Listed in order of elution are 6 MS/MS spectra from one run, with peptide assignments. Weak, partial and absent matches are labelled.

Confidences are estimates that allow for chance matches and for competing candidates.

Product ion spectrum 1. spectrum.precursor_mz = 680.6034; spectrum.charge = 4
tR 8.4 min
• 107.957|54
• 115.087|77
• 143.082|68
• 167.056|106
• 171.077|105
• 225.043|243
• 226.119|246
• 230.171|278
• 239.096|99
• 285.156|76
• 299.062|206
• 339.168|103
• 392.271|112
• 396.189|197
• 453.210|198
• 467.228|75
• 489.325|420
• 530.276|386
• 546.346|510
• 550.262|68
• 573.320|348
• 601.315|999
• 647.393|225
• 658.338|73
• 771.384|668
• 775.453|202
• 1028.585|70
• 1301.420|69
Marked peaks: 143.08: int P(ox)G-CO | 171.08: int P(ox)G | 226.12: int PQ | 230.17: intact tag | 339.17: int AP(ox)GP | 396.19: int P(ox)GPQ | 453.21: int P(ox)GPQG | 467.23: int P(ox)GPAGA | 489.33: y2 | 530.28: b4 | 546.35: y3 | 550.26: int P(ox)GPQGP | 573.32: a5 | 601.32: b5 | 647.39: y4 | 771.38: b7 | 775.45: y6 | 1028.59: y9
Peptide: (tmt)-GDAGAP(ox)GPAGATGAP(ox)GPQGPVGATGP(ox)K(tmt)
How sure: 0.35

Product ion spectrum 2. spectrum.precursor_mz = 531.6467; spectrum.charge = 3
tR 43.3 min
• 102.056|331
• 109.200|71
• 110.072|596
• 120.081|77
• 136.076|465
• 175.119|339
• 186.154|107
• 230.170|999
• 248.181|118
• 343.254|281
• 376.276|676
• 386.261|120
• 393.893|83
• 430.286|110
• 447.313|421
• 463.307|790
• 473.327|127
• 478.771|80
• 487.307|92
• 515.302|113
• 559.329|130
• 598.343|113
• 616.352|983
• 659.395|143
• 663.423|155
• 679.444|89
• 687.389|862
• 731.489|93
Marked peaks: 102.06: E immonium | 230.17: intact tag | 343.25: b1 | 376.28: y1 | 430.29: b2 | 463.31: y2 | 559.33: b3 | 598.34: b4-H2O | 616.35: b4 | 659.40: a5 | 663.42: y4 | 687.39: b5
Peptide: (tmt)-LSEGAIESLSK(tmt) with an M+1 precursor
How sure: 0.99
Elemental formula: C64[13C]8H124N14[15N]2O23; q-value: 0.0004; Protein match: Replication protein A 70 kDa DNA-binding subunit (rpa1, Q6NY74)

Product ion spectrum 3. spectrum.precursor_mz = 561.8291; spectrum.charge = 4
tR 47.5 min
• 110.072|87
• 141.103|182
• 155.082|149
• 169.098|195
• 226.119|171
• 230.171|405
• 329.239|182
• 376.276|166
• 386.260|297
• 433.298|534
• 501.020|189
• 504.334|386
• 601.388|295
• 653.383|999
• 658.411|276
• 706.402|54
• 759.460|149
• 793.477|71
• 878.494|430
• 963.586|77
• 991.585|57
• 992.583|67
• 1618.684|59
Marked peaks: 141.10: int PA-CO | 155.08: int GP | 169.10: int PA | 226.12: int GPA | 230.17: intact tag | 329.24: b1 | 376.28: y1 | 386.26: b2 | 433.30: y2 | 504.33: y3 | 601.39: y4 | 653.38: b5 | 658.41: y5 | 759.46: y6 | 878.49: b8 | 963.59: a9 | 991.59: b9 | 992.58: b9 M+1
Peptide: (tmt)-VGPP(ox)GPAGIVGPAGLTGPAGK(tmt)
How sure: 0.70

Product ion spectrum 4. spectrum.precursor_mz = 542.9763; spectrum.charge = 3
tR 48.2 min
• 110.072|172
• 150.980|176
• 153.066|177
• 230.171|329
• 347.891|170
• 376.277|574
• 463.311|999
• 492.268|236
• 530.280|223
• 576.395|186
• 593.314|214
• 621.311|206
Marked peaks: 230.17: intact tag | 376.28: y1 | 463.31: y2 | 492.27: b2 | 576.40: y3 | 593.31: a3 | 621.31: b3
Peptide: (tmt)-DFETSQLLSK(tmt) with an M+1 precursor
How sure: 0.99
Elemental formula: C67[13C]8H122N14[15N]2O23; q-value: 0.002

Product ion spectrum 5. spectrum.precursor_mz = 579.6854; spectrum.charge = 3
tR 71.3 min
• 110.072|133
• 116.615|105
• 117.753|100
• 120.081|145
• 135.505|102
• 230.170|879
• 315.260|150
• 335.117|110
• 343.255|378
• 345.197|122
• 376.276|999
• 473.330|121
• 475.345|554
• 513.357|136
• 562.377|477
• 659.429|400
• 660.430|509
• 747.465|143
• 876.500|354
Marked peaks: 120.08: F immonium | 230.17: intact tag | 315.26: a1 | 343.26: b1 | 376.28: y1 | 475.35: y2 | 513.36: b3 | 562.38: y3 | 659.43: y4 | 660.43: b4 | 747.47: b5 | 876.50: b6
Peptide: (tmt)-ILGFSEVTPSVK(tmt) with an M+2 precursor
How sure: 0.99
Elemental formula: C75[13C]8H137N15[15N]2O22; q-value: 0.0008; Protein match: RING finger protein 17 (rnf17, F1R3C5)

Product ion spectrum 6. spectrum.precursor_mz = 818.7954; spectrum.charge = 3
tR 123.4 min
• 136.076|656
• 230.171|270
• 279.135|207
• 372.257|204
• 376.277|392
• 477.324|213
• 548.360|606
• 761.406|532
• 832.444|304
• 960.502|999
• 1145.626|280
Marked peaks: 136.08: Y immonium | 230.17: intact tag | 376.28: y1 | 477.32: y2 | 548.36: y3 | 761.41: b5 | 832.44: b6 | 960.50: b7
Peptide: (tmt)-MITEGAQLALYEILEATK(tmt) with an M+2 precursor
How sure: 0.90
Elemental formula: C105[13C]8H188N22[15N]2O33S; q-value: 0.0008; Protein match: Kininogen-1 isoform X1 (kng1, A0A8M2BIB3)

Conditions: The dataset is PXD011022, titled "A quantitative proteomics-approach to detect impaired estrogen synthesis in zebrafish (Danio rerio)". The sample is from Danio rerio. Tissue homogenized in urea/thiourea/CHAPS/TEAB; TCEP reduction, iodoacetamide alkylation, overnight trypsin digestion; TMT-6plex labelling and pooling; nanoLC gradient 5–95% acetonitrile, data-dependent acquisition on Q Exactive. Sample conditions: material: testis; time: 21 days exposure. The protease here was trypsin. MS used: Q Exactive.